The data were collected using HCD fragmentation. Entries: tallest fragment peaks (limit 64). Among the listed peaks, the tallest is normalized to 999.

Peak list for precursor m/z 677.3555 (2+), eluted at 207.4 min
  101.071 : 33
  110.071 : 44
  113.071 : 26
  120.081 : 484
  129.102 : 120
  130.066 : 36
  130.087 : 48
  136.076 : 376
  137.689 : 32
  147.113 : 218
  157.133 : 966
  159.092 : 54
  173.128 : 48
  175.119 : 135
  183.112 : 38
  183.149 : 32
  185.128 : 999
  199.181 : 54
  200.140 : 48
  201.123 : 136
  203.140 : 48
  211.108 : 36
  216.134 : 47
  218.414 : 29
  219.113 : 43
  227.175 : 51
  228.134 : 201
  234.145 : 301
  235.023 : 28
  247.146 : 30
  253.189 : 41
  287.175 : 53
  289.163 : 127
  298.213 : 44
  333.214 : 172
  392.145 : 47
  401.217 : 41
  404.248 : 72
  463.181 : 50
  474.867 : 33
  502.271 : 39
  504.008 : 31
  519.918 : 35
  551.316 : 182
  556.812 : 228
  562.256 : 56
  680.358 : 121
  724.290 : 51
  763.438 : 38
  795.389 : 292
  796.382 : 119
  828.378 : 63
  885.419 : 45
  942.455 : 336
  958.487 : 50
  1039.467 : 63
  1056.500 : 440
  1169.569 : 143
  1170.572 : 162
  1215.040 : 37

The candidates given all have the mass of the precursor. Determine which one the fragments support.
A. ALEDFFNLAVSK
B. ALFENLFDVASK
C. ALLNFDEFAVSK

C. How many b and y ions does each candidate match? 6 for A, 5 for B and 12 for C.

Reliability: secure, 99%
Ion assignments:
  120.081 F immonium
  129.102 y1-H2O
  130.087 y1-NH3
  147.113 y1
  157.133 a2
  185.128 b2
  199.181 internal LL-CO
  200.140 internal LN-CO
  216.134 y2-H2O
  219.113 internal FA
  227.175 internal LL
  228.134 internal LN
  234.145 y2
  298.213 b3
  333.214 y3
  392.145 internal FDE
  404.248 y4
  463.181 internal DEFA
  551.316 y5
  680.358 y6
  795.389 y7
  942.455 y8
  1039.467 y9-NH3
  1056.500 y9
  1169.569 y10
  1170.572 y10 M+1